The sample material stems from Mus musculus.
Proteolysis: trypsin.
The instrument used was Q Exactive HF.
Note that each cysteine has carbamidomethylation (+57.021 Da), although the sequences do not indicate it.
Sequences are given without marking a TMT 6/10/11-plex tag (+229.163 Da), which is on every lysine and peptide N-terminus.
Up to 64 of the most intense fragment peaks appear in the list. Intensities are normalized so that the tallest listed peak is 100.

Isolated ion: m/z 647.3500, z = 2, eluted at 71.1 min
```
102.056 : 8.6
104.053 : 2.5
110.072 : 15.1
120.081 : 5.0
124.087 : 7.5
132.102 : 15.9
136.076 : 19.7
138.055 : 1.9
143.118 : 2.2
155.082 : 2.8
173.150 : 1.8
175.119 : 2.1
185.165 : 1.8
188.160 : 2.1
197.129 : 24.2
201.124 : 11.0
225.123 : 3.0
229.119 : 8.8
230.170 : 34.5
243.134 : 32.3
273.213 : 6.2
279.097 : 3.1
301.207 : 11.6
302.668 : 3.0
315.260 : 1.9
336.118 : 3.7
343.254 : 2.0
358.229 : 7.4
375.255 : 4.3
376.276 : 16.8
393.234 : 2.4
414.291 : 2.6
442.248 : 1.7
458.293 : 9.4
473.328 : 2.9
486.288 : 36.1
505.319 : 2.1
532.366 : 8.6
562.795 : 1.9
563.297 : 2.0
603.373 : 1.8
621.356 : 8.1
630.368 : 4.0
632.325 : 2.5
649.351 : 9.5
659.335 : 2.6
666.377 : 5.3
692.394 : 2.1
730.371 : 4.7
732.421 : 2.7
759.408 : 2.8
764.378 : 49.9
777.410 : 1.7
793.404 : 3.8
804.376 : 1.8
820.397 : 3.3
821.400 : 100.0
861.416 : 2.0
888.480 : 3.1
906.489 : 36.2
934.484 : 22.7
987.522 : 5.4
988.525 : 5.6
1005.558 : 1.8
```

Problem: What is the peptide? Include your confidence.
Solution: AGQYDGLVEL
Probability correct: 99%

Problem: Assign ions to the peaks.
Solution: imm E 102.056 | y(1) 132.102 | imm Y 136.076 | int VE-CO 201.124 | int VE 229.119 | whole tag 230.170 | y(2)-H2O 243.134 | a(1) 273.213 | int YD 279.097 | b(1) 301.207 | int YDG 336.118 | b(2) 358.229 | a(3) 458.293 | b(3) 486.288 | a(4) 621.356 | b(4)-NH3 632.325 | b(4) 649.351 | b(5) 764.378 | a(6) 793.404 | b(6)-NH3 804.376 | b(6) 821.400 | a(7) 906.489 | b(7) 934.484

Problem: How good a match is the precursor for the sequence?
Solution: Expected m/z 647.3480; deviation +3.0 ppm.

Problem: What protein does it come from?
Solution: Sarcoplasmic/endoplasmic reticulum calcium ATPase 1 (Atp2a1, Q8R429), residues 404 to 413.